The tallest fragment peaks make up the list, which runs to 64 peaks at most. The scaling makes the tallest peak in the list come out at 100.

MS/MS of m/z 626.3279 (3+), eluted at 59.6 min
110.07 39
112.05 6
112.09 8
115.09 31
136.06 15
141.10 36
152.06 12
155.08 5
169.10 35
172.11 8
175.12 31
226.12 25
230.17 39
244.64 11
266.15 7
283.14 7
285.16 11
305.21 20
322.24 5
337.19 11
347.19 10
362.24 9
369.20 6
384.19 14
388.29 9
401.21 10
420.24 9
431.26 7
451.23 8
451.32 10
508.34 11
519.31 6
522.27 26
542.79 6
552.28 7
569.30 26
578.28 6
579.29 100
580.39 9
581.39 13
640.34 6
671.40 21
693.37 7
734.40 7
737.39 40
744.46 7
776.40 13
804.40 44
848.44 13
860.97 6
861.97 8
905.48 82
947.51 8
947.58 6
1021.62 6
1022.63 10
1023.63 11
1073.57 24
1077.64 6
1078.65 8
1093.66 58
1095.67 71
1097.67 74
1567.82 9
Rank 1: (tmtpro)-GC(cam)GPQPAPAPAPAPER 99%
Theoretical neutral mass: 1875.9586 Da
Bond coverage: 10 of 15
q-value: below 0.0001
From protein: Microtubule cross-linking factor 2 (MTCL2, O94964)
Position in protein: 12-27
Order not shown by the fragments: P4-Q5, P6-A7, P8-A9, P12-A13, P14-E15
Peak labels:
112.09: R-NH3 immonium
175.12: y1
266.15: PAP internal
283.14: GPQ internal
285.16: y5^2
305.21: whole tag
337.19: PAPA internal
362.24: b1
369.20: y7^2
384.19: y3-NH3
401.21: y3
522.27: b2
552.28: y5-NH3
569.30: y5
579.29: b3
640.34: y6
737.39: y7
776.40: a5
804.40: b5
905.48: y9
1073.57: y11

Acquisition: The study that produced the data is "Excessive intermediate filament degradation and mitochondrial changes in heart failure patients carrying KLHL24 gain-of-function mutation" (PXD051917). Derived from Homo sapiens. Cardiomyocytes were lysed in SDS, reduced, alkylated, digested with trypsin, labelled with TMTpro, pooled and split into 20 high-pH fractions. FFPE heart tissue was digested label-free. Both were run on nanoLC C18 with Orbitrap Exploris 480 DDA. enzyme=trypsin. Acquisition: HCD on Orbitrap Exploris 480.